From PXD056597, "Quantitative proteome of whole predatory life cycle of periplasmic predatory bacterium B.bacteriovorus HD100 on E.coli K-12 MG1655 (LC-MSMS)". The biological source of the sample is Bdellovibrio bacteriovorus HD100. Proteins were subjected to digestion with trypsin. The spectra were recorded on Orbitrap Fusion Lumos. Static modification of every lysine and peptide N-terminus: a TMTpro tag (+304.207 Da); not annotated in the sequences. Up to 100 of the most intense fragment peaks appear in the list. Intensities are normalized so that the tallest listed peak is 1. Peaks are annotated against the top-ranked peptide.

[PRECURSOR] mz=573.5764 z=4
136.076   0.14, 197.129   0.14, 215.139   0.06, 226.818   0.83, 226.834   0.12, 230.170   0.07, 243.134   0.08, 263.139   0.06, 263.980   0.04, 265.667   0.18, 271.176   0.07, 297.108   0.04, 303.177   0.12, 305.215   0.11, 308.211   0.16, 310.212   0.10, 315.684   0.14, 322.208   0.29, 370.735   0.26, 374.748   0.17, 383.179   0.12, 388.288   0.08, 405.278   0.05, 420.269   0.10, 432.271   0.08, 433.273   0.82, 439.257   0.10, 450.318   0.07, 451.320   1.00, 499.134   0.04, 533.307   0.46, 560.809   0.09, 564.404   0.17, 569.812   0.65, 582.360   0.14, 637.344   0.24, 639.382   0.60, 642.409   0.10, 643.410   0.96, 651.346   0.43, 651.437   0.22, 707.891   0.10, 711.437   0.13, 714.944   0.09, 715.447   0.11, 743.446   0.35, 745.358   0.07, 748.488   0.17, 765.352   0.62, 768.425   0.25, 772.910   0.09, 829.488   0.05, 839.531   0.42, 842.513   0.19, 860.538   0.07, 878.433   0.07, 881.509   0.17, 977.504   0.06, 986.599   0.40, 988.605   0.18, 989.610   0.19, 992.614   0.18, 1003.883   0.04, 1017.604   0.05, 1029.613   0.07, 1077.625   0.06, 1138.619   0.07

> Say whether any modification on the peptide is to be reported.
No reportable modification.

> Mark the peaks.
y1+ +K = 451.320; y2+ +I = 564.404; y3+ +S = 651.437; y4+ +P = 748.488; y4++ = 374.748; b7+ = 1138.619; b7++ = 569.812; b8++ +Y = 651.346; b9++ +L = 707.891; b7-H2O++ = 560.809; immonium Y = 136.076; tag ion = 305.215

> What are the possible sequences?
RFDSITNYLEPSIK
ID confidence: firm
Lower-ranked matches: n/a
Further peaks fit a co-eluting peptide: QPLPVLEGMK (3+, m/z 574.02): y2+ = 582.360; y3+ = 639.382; b3+ = 643.410; y4+ = 768.425; b5+ = 839.531; y5+ = 881.509; y7+ = 1077.625